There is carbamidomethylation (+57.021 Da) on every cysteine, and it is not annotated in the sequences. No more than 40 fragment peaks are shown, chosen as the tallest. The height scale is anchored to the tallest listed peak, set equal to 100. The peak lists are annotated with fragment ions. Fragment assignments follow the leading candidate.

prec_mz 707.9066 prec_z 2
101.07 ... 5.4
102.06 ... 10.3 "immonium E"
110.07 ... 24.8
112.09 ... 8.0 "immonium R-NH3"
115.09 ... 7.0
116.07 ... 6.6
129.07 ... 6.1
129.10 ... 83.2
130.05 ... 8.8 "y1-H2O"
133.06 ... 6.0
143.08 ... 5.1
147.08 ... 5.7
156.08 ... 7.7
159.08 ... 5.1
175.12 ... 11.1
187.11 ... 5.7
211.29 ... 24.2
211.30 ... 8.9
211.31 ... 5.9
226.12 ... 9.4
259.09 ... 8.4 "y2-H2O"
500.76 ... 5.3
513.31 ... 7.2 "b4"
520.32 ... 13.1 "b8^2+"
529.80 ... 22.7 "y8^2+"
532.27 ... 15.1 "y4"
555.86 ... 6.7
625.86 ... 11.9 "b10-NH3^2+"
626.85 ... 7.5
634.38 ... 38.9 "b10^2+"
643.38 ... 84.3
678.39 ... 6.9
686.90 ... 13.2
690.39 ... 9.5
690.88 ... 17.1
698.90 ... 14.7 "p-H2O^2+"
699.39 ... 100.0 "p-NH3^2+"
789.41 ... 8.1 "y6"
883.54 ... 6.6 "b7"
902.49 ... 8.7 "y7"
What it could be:
1) KVERIKERVEE (high, 99%)
Mods: none; Calculated mass: 1413.7940 Da; Precursor mass error: +3.3 ppm; Matched intensity: 43%; Backbone bonds with an ion: 6 of 10; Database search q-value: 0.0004; Measured neutral mass: 1413.799 Da

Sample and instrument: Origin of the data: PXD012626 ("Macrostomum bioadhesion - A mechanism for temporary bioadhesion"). Source organism: Macrostomum lignano. Footprint, tail tissue or PNA pull-down proteins reduced (DTT), alkylated (iodoacetamide), digested with trypsin, chymotrypsin, V8, LysC or LysN, ZipTip C18 cleanup; nano-HPLC C18 column coupled to Q Exactive. Sample conditions: strain: DV1; material: tail tissue; extract: deglycosylated. Cleavage enzyme: Lys-N. Data were collected with HCD fragmentation on Q Exactive.